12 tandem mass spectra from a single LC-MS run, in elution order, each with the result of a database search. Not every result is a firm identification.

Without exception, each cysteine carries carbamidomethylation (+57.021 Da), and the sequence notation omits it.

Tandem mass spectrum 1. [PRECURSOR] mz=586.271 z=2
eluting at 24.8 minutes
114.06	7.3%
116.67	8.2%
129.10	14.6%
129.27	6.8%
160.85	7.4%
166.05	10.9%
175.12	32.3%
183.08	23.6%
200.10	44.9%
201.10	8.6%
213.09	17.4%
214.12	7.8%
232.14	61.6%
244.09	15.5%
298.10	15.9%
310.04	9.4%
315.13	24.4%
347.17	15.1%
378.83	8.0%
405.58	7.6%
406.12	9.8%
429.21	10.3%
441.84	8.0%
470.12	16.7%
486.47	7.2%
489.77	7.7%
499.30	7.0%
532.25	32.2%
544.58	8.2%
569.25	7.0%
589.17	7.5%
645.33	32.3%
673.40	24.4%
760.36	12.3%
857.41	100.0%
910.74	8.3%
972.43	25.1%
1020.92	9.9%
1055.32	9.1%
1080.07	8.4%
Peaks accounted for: y1+ = 175.12, y2+ = 232.14, y3+ = 347.17, y5+ = 532.25, y6+ = 645.33, y7+ = 760.36, y8+ = 857.41, y8++ = 429.21, y9+ = 972.43, b2+ = 200.10, b3+ = 315.13, b2-NH3+ = 183.08, b3-NH3+ = 298.10, int DP = 213.09, int QD = 244.09
ID: AQDPDIGQN(+0.98)GR
How sure: 99%
Mods: deamidation on N9; Elemental formula: C46H74N16O20; Monoisotopic mass: 1170.5265 Da; Bond coverage: 8 of 10; Precursor neutral mass: 1170.527 Da

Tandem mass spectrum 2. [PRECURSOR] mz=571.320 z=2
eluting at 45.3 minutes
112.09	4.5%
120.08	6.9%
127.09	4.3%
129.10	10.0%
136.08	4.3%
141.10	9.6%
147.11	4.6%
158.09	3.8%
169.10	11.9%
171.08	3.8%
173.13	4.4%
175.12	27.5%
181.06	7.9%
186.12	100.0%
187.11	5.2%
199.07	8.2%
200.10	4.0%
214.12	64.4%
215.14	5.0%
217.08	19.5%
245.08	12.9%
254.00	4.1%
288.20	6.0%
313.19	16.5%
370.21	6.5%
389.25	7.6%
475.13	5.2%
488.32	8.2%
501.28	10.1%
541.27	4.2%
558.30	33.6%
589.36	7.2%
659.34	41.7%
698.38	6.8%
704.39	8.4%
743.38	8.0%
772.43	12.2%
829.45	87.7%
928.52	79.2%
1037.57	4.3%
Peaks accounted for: y1+ = 175.12, y4+ = 501.28, y5+ = 558.30, y6+ = 659.34, y7+ = 772.43, y8+ = 829.45, y9+ = 928.52, b2+ = 214.12, b3+ = 313.19, b4+ = 370.21, y1-NH3+ = 158.09, y5-NH3+ = 541.27, a2+ = 186.12, int LT = 215.14, imm. R-NH3 = 112.09
ID: NVVGLTGPTQR
How sure: 99%
Mods: none; Elemental formula: C48H84N16O16; Monoisotopic mass: 1140.6251 Da; Bond coverage: 7 of 10; Protein match: Uncharacterized protein (AWC38_SpisGene4292, A0A2B4SPA7); Precursor neutral mass: 1140.625 Da

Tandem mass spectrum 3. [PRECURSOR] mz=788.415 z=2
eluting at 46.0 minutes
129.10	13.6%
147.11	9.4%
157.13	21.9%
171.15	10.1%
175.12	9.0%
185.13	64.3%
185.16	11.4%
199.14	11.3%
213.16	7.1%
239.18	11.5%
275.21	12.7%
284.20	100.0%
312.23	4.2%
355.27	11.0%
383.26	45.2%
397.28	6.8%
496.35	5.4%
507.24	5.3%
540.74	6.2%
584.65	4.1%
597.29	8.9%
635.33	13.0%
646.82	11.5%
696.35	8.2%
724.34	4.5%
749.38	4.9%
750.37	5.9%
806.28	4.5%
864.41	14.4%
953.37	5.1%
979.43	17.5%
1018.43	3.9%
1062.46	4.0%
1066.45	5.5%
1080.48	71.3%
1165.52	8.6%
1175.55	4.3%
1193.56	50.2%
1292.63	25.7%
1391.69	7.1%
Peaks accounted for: y1+ = 147.11, y2+ = 275.21, y6+ = 635.33, y7+ = 749.38, y8+ = 864.41, y9+ = 979.43, y10+ = 1080.48, y10++ = 540.74, y11+ = 1193.56, y11++ = 597.29, y12+ = 1292.63, y12++ = 646.82, y13+ = 1391.69, y13++ = 696.35, b2+ = 185.13, b3+ = 284.20, b4+ = 383.26, b5+ = 496.35, y1-H2O+ = 129.10, y10-H2O+ = 1062.46, y11-H2O+ = 1175.55, a2+ = 157.13, a4+ = 355.27, int VV-CO = 171.15, int LV-CO = 185.16, int VV = 199.14, int LV = 213.16, int LVV = 312.23
ID: ALVVITDN(+0.98)NSGTDKK
How sure: 60%
Not ruled out: ALVVITDNN(+0.98)SGTDKK (prob. 40%)
The site of the modification is ambiguous.
Protein match: Hemicentin-like protein (g11674, M1HHN9); Precursor neutral mass: 1574.815 Da

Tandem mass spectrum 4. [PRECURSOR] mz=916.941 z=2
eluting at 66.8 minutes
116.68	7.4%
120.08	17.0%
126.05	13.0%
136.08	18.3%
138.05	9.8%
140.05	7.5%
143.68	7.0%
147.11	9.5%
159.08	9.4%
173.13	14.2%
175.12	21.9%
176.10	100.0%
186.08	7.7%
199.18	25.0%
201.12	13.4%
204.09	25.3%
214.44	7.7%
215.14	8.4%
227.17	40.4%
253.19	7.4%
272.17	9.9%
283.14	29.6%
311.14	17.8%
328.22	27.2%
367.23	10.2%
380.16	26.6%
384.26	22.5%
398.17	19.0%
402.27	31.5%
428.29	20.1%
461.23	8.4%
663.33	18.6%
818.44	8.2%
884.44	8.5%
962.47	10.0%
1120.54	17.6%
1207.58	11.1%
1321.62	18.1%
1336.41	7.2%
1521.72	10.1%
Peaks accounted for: y1+ = 147.11, y4+ = 461.23, y6+ = 663.33, y9+ = 962.47, y11+ = 1120.54, y12+ = 1207.58, y13+ = 1321.62, y15+ = 1521.72, b2+ = 311.14, b3+ = 398.17, b3-H2O+ = 380.16, a2+ = 283.14, imm. F = 120.08, imm. Y = 136.08
ID: YFSINSGTGEITTANEK with an M+1 precursor
How sure: 99%
Mods: none; Elemental formula: C79H122N20O30; Monoisotopic mass: 1830.8636 Da; Bond coverage: 9 of 16; Protein match: Protocadherin Fat 4 (FAT4, A0A2B4T2G2); Precursor neutral mass: 1831.867 Da (M+1 peak)

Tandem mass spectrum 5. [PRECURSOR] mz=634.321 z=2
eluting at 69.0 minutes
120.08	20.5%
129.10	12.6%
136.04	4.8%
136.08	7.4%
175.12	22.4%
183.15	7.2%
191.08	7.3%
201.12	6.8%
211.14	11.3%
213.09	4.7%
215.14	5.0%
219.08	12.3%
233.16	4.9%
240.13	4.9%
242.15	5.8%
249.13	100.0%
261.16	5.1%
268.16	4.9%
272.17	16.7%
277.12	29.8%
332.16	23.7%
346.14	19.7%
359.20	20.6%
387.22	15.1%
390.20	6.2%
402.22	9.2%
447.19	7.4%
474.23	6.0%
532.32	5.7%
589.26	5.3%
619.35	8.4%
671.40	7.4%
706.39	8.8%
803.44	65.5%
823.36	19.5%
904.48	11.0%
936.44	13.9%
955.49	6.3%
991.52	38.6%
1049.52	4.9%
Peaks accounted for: y1+ = 175.12, y2+ = 272.17, y4+ = 532.32, y5+ = 619.35, y6+ = 706.39, y7+ = 803.44, y7++ = 402.22, y8+ = 904.48, y9+ = 991.52, b2+ = 277.12, b3-H2O+ = 346.14, b4-H2O+ = 447.19, a1+ = 136.04, a2+ = 249.13, int IP-CO = 183.15, int IS = 201.12, int IP = 211.14, int FI-CO = 233.16, int FI = 261.16, imm. F = 120.08
ID: M(+31.99)ISTPSSFIPR
How sure: 85%
Mods: dioxidation on M1; Elemental formula: C55H90N14O18S; Monoisotopic mass: 1266.6278 Da; Bond coverage: 8 of 10; Protein match: Vitellogenin (AWC38_SpisGene2954, A0A2B4SSW5); Precursor neutral mass: 1266.627 Da

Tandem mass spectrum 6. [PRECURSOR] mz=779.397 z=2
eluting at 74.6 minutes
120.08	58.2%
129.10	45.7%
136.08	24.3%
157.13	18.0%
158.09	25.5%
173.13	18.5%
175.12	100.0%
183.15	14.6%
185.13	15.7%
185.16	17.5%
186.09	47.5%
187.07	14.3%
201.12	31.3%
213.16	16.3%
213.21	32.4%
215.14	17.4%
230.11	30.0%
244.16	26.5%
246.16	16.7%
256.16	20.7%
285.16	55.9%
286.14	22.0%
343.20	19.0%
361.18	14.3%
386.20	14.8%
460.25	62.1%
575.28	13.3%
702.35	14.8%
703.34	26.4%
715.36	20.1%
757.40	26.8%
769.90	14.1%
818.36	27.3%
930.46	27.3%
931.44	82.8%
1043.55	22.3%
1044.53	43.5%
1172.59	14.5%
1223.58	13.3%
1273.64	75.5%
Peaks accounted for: y1+ = 175.12, y4+ = 460.25, y5+ = 575.28, y6+ = 703.34, y7+ = 818.36, y8+ = 931.44, y9+ = 1044.53, y10+ = 1172.59, y11+ = 1273.64, b2+ = 186.09, b3+ = 285.16, b4+ = 386.20, a2+ = 158.09, int VT-CO = 173.13, int VT = 201.12, int TQ = 230.11, int DGI = 286.14, int TQI = 343.20
ID: NAVTQIIDQDGIDR
How sure: 75%
Precursor neutral mass: 1556.779 Da

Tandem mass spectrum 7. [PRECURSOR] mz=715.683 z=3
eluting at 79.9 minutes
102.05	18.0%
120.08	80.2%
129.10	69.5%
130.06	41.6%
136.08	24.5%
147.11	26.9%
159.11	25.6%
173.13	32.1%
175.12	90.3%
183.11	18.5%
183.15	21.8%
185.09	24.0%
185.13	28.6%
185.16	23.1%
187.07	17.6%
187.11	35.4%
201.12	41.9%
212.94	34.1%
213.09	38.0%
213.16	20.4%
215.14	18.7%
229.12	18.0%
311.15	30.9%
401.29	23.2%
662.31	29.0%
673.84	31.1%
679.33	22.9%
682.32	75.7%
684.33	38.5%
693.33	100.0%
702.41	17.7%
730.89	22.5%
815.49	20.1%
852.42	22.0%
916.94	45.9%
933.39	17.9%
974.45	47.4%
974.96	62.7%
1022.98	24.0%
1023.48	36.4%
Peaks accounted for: y1+ = 175.12, y3+ = 401.29, y11++ = 673.84, y14++ = 852.42, y15++ = 916.94, y16++ = 974.45, y17++ = 1022.98, y17+++ = 682.32, imm. E = 102.05, y16++ iso1 = 974.96, y17++ iso1 = 1023.48
ID: VPDEDEIETCGNIRDIIR with an M+1 precursor
How sure: 90%
Mods: only the fixed ones; Elemental formula: C88H146N26O34S; Monoisotopic mass: 2143.0215 Da; Bond coverage: 7 of 17; Protein match: Hedgehog protein (FAT4, A0A2B4SLS5); Precursor neutral mass: 2144.027 Da (M+1 peak)

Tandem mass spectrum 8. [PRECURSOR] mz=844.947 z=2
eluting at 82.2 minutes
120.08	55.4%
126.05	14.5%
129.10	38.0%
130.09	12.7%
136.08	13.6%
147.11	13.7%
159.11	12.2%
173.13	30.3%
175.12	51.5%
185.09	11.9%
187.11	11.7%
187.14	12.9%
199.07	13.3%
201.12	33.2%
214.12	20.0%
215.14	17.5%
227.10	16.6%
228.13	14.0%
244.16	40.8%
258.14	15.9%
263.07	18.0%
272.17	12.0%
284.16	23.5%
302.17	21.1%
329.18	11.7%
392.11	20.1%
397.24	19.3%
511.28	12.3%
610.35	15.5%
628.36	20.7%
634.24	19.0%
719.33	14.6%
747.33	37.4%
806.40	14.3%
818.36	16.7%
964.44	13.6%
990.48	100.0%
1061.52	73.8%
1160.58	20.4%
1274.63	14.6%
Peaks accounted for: y1+ = 147.11, y2+ = 244.16, y7+ = 806.40, y9+ = 990.48, y10+ = 1061.52, y11+ = 1160.58, y12+ = 1274.63, b2+ = 201.12, b3+ = 302.17, b6+ = 628.36, y1-H2O+ = 129.10, y1-NH3+ = 130.09, b3-H2O+ = 284.16, b4-H2O+ = 397.24, b5-H2O+ = 511.28, b6-H2O+ = 610.35, a2+ = 173.13, int PS = 185.09, int LT-CO = 187.14, int NV = 214.12, int LT = 215.14, int LN = 228.13, int TLN = 329.18, int PSN(+0.98)GNY = 634.24, imm. Y = 136.08
ID: SLTLNVAPSN(+0.98)GNYIPK
How sure: 75%
Not ruled out: SLTLNVAPSNGN(+0.98)YIPK (prob. 20%)
The site of the modification is ambiguous.
Protein match: Collagen alpha-4(VI) chain (Col6a4, A0A2B4RH85); Precursor neutral mass: 1687.879 Da

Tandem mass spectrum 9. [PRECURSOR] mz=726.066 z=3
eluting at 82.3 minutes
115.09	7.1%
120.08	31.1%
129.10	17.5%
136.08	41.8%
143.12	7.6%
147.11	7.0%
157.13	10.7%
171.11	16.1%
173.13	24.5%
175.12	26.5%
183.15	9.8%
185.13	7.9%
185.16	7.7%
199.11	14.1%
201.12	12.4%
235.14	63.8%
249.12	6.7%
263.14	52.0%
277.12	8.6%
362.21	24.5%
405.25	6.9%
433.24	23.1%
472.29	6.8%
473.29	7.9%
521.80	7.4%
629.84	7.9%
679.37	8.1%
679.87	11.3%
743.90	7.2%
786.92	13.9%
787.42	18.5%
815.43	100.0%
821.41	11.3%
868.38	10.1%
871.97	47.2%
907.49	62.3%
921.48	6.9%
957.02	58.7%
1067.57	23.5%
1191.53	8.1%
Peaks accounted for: y1+ = 175.12, y9++ = 521.80, y11++ = 629.84, y12++ = 679.37, y14++ = 786.92, y15++ = 815.43, y16++ = 871.97, y17++ = 907.49, y18++ = 957.02, b2+ = 263.14, b3+ = 362.21, b4+ = 433.24, y7-NH3++ = 405.25, a2+ = 235.14, int VA-CO = 143.12, int AI-CO = 157.13, int VA = 171.11, int AI = 185.13, imm. Y = 136.08, y12++ iso1 = 679.87, y14++ iso1 = 787.42
ID: YVVAIGSQVSESELRPVVSR with an M+1 precursor
How sure: 90%
Mods: none; Elemental formula: C95H159N27O31; Monoisotopic mass: 2174.1695 Da; Bond coverage: 9 of 19; Protein match: Collagen alpha-3(VI) chain (COL6A3, A0A2B4RUX8); Precursor neutral mass: 2175.176 Da (M+1 peak)

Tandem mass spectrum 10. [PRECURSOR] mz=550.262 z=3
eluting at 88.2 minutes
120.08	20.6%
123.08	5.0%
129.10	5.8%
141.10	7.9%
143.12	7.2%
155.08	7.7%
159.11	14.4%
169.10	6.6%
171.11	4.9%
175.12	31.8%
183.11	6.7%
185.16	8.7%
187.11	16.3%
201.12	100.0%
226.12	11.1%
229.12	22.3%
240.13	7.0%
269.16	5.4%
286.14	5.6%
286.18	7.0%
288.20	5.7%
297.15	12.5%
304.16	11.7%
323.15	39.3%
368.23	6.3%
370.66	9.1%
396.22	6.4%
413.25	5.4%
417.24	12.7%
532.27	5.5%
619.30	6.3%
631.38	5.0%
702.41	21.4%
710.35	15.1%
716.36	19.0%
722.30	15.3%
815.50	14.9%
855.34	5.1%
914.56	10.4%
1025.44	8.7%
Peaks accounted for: y1+ = 175.12, y2+ = 304.16, y3+ = 417.24, y4+ = 532.27, y5+ = 619.30, y6+ = 716.36, y7+ = 855.34, y9+ = 1025.44, b2+ = 229.12, b3+ = 286.14, a2+ = 201.12, int PA-CO = 141.10, int LG-CO = 143.12, int GP = 155.08, int PA = 169.10, int LG = 171.11, int GPA = 226.12, int PAA = 240.13, int GPAA = 297.15, int PAAVG = 396.22
ID: DLGPAAVGLDPSDLER + an aluminium ion in place of three protons (+23.958 Da) (site open)
How sure: 90%
Protein match: Otoancorin (Otoa, A0A2B4SUC9); Precursor neutral mass: 1647.764 Da

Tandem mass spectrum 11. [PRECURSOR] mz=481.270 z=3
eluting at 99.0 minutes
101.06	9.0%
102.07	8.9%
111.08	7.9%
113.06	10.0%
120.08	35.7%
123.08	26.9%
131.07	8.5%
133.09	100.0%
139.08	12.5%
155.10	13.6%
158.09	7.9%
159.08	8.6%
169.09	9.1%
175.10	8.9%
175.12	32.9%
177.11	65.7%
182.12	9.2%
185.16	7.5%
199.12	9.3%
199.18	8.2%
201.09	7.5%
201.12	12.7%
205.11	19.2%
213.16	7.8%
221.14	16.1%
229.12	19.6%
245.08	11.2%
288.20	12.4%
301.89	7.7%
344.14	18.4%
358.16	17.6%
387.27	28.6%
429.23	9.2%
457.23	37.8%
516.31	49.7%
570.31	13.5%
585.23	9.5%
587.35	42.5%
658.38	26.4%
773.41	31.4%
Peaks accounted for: nothing assigned
ID: not identified
Precursor neutral mass: 1440.788 Da

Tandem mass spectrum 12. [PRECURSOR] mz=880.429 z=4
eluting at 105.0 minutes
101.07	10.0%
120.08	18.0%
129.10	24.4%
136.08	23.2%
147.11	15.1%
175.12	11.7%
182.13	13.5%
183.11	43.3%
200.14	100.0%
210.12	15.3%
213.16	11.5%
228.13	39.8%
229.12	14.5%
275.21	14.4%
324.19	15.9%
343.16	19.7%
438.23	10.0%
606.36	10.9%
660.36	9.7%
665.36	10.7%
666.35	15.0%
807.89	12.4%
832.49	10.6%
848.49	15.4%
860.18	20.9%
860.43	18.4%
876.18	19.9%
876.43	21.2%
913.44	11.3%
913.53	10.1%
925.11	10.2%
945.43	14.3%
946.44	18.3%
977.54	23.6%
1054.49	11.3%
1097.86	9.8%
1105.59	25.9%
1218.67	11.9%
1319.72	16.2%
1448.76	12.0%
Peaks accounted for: y1+ = 147.11, y2+ = 275.21, y5+ = 606.36, y7+ = 848.49, y8+ = 977.54, y9+ = 1105.59, y10+ = 1218.67, y11+ = 1319.72, y11++ = 660.36, y12+ = 1448.76, y27+++ = 1097.86, b2+ = 228.13, y1-H2O+ = 129.10, y8-CH4SO+ = 913.53, b2-H2O+ = 210.12, b3-NH3+ = 324.19, b4-H2O+ = 438.23, b6-H2O+ = 665.36, b6-NH3+ = 666.35, b16-H2O++ = 945.43, a1+ = 101.07, a2+ = 200.14, precursor-NH3++++ = 876.18, int VL = 213.16, int LD = 229.12, int LDN = 343.16, imm. Y = 136.08, precursor-NH3++++ iso1 = 876.43
ID: QVLDNLTMEKSDLEM(+31.99)QYETLQEELM(+15.99)ALKK
How sure: 20%
Not ruled out: QVLDNLTM(+31.99)EKSDLEMQYETLQEELM(+15.99)ALKK (prob. 15%)
The site of the modification is ambiguous.
Precursor neutral mass: 3517.687 Da

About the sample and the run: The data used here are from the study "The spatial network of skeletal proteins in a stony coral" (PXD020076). Sample source (organism): Stylophora pistillata. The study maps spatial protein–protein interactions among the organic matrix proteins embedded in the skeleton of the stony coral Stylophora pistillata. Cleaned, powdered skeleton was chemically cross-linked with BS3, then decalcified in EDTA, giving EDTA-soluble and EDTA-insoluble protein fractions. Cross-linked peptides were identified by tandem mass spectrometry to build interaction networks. Sample conditions: material: skeleton (cleaned skeletal powder); treatment: BS3 cross-linking; extract: EDTA-insoluble skeletal organic matrix. Cleaved with trypsin. The measurements were made on Q Exactive HF.